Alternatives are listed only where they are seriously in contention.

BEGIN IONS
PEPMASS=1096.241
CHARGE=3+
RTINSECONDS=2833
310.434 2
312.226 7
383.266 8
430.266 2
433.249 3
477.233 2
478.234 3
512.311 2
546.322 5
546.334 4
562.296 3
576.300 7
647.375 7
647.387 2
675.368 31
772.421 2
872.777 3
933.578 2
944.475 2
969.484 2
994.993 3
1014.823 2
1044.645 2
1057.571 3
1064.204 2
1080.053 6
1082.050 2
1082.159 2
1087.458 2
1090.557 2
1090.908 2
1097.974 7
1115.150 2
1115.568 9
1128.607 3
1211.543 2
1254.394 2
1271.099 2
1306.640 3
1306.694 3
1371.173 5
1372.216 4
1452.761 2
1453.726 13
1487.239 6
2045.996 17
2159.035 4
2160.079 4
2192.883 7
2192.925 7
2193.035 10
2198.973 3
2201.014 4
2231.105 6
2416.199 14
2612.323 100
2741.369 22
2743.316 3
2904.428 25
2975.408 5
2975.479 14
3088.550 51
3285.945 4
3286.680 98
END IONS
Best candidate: VVIAYEPVWAIGTGETATPEQAQEIHAHIR
Probability: 0.90
Elemental formula: C148H228N40O45 | Monoisotopic mass: 3285.6782 Da | Intensity explained: 74%
Ion assignments:
- 312.226: b3
- 383.266: b4
- 477.233: internal IAYE
- 546.334: b5
- 647.375: a6
- 675.368: b6
- 772.421: b7
- 944.475: y17++
- 994.993: y18++
- 1057.571: b9
- 1080.053: y20++
- 1090.557: precursor-NH3+++
- 1115.568: y21++
- 1128.607: b10
- 1371.173: y25++
- 2045.996: y19
- 2416.199: y22
- 2612.323: y24
- 2741.369: y25
- 2904.428: y26
- 2975.479: y27
- 3088.550: y28
- 3286.680: precursor

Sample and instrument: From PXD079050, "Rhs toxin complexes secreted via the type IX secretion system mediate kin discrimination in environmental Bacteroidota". The sample was sourced from Chryseobacterium nematophagum. Recorded for this sample: material: culture supernatant (secreted proteins); time: overnight culture; extract: TCA precipitation. enzyme=trypsin. The instrument used was timsTOF HT.